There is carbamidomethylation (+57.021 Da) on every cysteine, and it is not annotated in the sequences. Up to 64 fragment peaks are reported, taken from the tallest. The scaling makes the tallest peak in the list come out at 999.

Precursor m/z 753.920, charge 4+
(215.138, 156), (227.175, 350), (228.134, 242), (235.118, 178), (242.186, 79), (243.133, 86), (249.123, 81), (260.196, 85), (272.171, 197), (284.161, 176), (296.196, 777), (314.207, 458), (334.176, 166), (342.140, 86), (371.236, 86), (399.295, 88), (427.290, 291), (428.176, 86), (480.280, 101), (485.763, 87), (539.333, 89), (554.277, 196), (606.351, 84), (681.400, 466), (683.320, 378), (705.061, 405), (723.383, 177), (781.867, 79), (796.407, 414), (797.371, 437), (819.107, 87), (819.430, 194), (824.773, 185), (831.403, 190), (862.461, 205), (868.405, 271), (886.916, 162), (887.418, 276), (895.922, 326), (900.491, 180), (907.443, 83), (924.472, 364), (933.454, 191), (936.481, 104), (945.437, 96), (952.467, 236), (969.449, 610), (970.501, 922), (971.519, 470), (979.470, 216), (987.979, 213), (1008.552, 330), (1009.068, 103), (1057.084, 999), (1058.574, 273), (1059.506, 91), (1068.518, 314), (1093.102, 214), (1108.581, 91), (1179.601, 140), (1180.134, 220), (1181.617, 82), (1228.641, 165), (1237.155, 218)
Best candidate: ISIIIN(deam)SSAPPHTILNELKPEQVEQLK
Certainty: strong
PTMs: deamidation on N6
Formula: C135H226N34O43
Monoisotopic mass: 3011.6543 Da
Protein match: Nuclear RNA export factor 1 (NXF1, Q9UBU9)
Protein's organism: Homo sapiens
Neutral mass: 3011.651 Da
Order not fixed by the main ion series: I1-I3, N6-A9, P11-E17, L18-K19, P20-Q25, L26-K27
Fragment matches: 242.186 = y(2)-H2O, 260.196 = y(2), 296.196 = b(3)-H2O, 314.207 = b(3), 399.295 = a(4), 427.290 = b(4), 485.763 = y(8)++, 606.351 = y(10)++, 705.061 = y(18)+++, 900.491 = b(9), 1008.552 = y(17)++, 1057.084 = y(18)++, 1228.641 = y(22)-NH3++, 1237.155 = y(22)++

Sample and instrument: Organism of origin: Homo sapiens. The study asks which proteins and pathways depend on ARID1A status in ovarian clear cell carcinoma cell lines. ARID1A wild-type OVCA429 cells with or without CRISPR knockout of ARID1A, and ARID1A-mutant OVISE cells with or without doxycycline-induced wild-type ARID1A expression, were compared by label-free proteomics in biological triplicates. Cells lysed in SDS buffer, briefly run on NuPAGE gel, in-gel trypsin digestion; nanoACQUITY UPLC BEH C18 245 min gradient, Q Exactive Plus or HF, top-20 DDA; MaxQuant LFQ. The sample: material: cultured cells; medium: RPMI 1640 with 10% fetal calf serum. Peptides were produced with trypsin as the protease. MS/MS fragmentation: HCD.